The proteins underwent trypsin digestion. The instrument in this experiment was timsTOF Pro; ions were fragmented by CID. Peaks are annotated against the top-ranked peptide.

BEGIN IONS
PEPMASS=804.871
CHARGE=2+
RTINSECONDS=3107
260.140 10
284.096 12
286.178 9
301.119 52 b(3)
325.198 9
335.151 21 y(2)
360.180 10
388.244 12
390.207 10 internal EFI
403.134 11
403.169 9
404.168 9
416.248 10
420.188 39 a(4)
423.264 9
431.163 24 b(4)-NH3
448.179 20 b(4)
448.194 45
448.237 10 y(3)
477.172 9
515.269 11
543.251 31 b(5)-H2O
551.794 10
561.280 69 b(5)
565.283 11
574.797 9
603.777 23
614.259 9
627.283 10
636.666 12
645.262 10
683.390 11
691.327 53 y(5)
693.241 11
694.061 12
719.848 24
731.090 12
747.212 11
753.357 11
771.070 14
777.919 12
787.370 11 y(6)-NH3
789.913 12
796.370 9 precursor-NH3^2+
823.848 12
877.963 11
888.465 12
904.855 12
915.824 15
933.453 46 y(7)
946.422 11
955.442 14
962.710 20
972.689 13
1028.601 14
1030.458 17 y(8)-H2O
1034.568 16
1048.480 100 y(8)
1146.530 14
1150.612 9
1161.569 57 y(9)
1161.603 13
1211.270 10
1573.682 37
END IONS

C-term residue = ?
R (arginine).

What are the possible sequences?
GNEFIDEIENLC(+57.02)R
Estimated probability: 99%

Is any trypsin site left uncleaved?
No, none.

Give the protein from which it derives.
Serine hydroxymethyltransferase 4 (SHM4, O23254), residues 71 to 83; the same sequence is also encoded elsewhere (other genes: 2).

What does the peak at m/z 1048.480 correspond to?
m/z 1048.480 is labelled y(8), which refers to the last 8 residues (DEIENLCR), charge 1+.